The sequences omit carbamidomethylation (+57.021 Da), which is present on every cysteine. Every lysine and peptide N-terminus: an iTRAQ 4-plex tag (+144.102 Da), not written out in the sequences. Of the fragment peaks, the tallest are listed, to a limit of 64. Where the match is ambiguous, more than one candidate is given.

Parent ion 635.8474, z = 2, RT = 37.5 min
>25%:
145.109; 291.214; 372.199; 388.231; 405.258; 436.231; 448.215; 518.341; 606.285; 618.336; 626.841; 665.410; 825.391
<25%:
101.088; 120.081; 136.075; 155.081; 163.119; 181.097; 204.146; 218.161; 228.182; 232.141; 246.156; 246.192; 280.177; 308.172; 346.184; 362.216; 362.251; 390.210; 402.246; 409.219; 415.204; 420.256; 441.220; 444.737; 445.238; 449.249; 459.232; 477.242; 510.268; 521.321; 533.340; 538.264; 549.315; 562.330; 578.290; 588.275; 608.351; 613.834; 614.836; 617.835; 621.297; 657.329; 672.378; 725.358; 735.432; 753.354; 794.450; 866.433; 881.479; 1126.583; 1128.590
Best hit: SGTSEFLNK
P(correct): 99%
Modified residues: only the fixed ones | Elemental formula: C50[13C]6H91N13[15N]2O18 | Share of listed intensity explained: 51% | Cleavages seen: 7 of 8 | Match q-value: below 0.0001 | From protein: Endoplasmin (HSP90B1, P14625) | Location: 169-177 | Species: Homo sapiens
Identified fragments: 120.081 is F immonium | 145.109 is whole tag | 204.146 is a1 | 232.141 is b1 | 291.214 is y1 | 362.216 is a3 | 372.199 is b3-18 | 388.231 is y2-17 | 390.210 is b3 | 405.258 is y2 | 449.249 is a4 | 459.232 is b4-18 | 477.242 is b4 | 518.341 is y3 | 578.290 is a5 | 588.275 is b5-18 | 606.285 is b5 | 626.841 is prec-18(2+) | 665.410 is y4 | 725.358 is a6 | 753.354 is b6 | 794.450 is y5 | 866.433 is b7 | 881.479 is y6

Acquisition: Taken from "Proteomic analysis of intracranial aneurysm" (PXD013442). Taxonomy: Homo sapiens. Sample details: material: brain vessel tissue; groups in itraq mix: control and three intracranial aneurysm subgroups (pooled). Enzyme used for proteolysis: trypsin. The instrument was LTQ Orbitrap, and the fragmentation method was HCD.